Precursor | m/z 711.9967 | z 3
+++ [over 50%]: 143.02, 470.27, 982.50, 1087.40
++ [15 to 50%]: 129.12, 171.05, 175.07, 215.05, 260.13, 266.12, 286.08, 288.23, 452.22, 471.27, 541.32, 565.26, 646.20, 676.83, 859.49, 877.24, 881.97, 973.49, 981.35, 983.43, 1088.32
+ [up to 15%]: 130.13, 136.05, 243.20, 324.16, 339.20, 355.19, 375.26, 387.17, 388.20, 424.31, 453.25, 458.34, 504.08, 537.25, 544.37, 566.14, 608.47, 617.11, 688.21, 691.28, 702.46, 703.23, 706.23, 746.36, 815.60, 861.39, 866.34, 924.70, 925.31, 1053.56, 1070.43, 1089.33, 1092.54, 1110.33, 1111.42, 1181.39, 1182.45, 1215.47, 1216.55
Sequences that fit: {"AVDMSYDHKPEDELELSR": "99%"}
Molecular formula: C90H140N24O34S
Matched intensity: 46%
Bond coverage: 10 of 17
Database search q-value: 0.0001
Matched peaks:
| m/z | ion |
|---|---|
| 136.05 | Y immonium |
| 143.02 | a2 |
| 171.05 | b2 |
| 175.07 | y1 |
| 286.08 | b3 |
| 375.26 | y3 |
| 504.08 | b5 or y4 |
| 608.47 | y10^2+ |
| 617.11 | y5 or y15^3+ |
| 676.83 | y11^2+ |
| 706.23 | precursor-H2O^3+ |
| 746.36 | y6 |
| 859.49 | y14^2+ |
| 861.39 | y7 |
| 925.31 | y15^2+ |
| 973.49 | y8-NH3 or y16-H2O^2+ |
| 982.50 | y16^2+ |
| 1070.43 | y9-NH3 |
| 1087.40 | y9 |
| 1088.32 | y9 13C |
| 1215.47 | y10 |
| 1216.55 | y10 13C |

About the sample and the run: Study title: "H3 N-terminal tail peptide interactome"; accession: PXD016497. Origin (species): Xenopus laevis. Sample details: material: egg extract; extract: biotinylated H3.3 N-terminal tail peptide pull-down, streptavidin beads. Proteins were cut into peptides with trypsin. Precursors were fragmented using HCD; instrument: Orbitrap Fusion. Fragment masses are of low resolution, good to about 0.5 m/z.